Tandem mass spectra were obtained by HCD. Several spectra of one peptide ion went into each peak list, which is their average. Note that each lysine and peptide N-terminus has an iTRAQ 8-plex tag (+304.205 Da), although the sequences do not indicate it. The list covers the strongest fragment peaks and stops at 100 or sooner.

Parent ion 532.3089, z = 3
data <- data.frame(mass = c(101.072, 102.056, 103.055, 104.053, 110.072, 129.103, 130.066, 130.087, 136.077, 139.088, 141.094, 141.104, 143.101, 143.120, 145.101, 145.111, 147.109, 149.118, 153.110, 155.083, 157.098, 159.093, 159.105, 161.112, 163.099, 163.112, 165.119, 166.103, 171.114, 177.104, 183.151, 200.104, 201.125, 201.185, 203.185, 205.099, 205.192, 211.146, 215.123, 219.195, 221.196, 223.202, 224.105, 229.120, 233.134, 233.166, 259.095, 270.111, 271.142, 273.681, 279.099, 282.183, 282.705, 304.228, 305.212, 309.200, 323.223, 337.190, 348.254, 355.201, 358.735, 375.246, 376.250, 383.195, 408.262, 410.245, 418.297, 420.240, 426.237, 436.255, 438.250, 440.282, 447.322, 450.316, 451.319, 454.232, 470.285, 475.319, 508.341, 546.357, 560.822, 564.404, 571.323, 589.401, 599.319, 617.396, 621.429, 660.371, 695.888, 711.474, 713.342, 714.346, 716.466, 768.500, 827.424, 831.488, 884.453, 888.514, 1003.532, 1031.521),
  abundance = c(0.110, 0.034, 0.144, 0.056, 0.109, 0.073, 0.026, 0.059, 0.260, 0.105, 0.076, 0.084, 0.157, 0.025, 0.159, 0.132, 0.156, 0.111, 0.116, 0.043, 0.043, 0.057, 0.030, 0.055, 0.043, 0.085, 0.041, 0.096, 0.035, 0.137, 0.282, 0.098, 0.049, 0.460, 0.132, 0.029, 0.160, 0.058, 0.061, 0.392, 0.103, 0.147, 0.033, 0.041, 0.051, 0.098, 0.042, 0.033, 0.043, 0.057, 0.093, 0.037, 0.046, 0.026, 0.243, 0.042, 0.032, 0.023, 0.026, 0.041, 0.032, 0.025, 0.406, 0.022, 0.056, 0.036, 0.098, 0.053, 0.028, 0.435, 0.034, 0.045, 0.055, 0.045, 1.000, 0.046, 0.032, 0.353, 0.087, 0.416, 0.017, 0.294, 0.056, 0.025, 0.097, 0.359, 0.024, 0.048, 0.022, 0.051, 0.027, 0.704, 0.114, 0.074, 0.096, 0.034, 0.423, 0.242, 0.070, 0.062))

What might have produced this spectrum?
MYDLGFIK, 99%

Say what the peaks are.
Imm-M = 104.053, Imm-Y = 136.077, y2++ = 282.705, whole tag = 305.212, a1+ = 408.262, b1+ = 436.255, y1+ = 451.319, y2+ = 564.404, a2+ = 571.323, b2+ = 599.319, y3+ = 711.474, b3+ = 714.346, y4+ = 768.500, b4+ = 827.424, b5+ = 884.453, a6+ = 1003.532, b6+ = 1031.521

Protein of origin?
ATP-dependent RNA helicase RhlB (rhlB, P0A8J8), residues 170 to 177.

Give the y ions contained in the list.
y1, y2, y3 and y4.

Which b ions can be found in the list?
b1, b2, b3, b4, b5 and b6.

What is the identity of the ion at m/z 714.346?
The annotation at m/z 714.346 is b3+, which stands for the first 3 residues (MYD), charge 1+.